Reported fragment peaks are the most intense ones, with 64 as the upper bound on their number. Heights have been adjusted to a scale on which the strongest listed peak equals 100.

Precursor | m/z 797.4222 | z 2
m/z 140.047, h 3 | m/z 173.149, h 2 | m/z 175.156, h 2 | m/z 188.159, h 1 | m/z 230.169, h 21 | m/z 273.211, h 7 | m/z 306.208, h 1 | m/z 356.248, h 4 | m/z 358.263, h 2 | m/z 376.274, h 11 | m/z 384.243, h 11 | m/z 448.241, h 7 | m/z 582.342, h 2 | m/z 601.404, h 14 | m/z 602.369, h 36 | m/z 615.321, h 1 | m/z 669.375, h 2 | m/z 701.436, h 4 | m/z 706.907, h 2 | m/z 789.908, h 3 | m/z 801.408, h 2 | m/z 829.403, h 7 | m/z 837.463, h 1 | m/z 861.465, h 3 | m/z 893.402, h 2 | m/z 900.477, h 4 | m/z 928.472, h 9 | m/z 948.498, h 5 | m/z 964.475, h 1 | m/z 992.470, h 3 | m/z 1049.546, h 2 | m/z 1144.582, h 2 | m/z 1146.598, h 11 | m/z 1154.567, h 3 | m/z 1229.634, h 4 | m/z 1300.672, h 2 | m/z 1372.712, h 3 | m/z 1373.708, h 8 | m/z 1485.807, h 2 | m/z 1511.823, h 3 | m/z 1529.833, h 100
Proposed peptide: [+229.1629]-AM[+15.9949]PTSC[+57.0215]VPEK[+229.1629], probability 99%
Modifications: a TMT 6/10/11-plex tag on the N-terminus, oxidation on M2, carbamidomethylation on C6 and a TMT 6/10/11-plex tag on K10
Calculated monoisotopic mass: 1592.8308 Da
Precursor error: -0.6 ppm
Intensity explained: 48%
Backbone bonds with an ion: 7 of 9
Organism: Nematostella vectensis
Observed mass: 1592.830 Da
Termini: one end was not made by the enzyme
Peaks accounted for: intact tag 230.169, a1 273.211, y1-H2O 358.263, y1 376.274, b2-CH4SO 384.243, b2 448.241, b4-CH4SO 582.342, y3 602.369, b5-CH4SO 669.375, y4 701.436, b6-CH4SO 829.403, y5 861.465, b6 893.402, b7-CH4SO 928.472, y6 948.498, a7 964.475, b7 992.470, y7 1049.546, y8 1146.598, b9-CH4SO 1154.567, y9-CH4SO 1229.634

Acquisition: The sample material stems from Nematostella vectensis. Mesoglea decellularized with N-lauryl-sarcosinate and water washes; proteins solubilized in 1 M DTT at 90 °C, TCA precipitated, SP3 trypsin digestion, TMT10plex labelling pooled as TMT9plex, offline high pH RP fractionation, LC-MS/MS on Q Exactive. Sample details: material: decellularized mesoglea (extracellular matrix). The sample was digested using trypsin. The data come from Q Exactive.